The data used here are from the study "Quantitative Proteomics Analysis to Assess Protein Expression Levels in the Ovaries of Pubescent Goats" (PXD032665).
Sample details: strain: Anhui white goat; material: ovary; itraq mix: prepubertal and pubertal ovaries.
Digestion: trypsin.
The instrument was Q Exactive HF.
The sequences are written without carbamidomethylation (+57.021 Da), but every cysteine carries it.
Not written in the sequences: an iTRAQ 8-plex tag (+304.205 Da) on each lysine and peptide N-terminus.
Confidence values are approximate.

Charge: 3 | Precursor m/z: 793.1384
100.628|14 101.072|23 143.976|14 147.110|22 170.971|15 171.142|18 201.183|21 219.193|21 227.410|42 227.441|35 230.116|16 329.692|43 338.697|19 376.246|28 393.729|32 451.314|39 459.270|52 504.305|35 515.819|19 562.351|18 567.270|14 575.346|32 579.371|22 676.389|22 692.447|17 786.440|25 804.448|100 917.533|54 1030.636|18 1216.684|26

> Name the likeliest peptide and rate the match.
AQATQLLEGLVQELQK
Estimated probability: 90%
Alternative assignments: none

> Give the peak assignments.
y(1) at 451.314, y(2) at 579.371, y(3) at 692.447, b(1) at 376.246, b(2) at 504.305, b(3) at 575.346, b(4) at 676.389, b(5) at 804.448, b(6) at 917.533, b(7) at 1030.636, b(9) at 1216.684, y(2)-NH3 at 562.351, y(6)-H2O++ at 515.819, b(5)-H2O at 786.440, imm(Q) at 101.072

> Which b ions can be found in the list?
b1, b2, b3, b4, b5, b6, b7 and b9.

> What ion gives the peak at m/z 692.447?
m/z: 692.447 | Ion: y(3) | Description: the last 3 residues (LQK), charge 1+

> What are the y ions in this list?
y1, y2 and y3.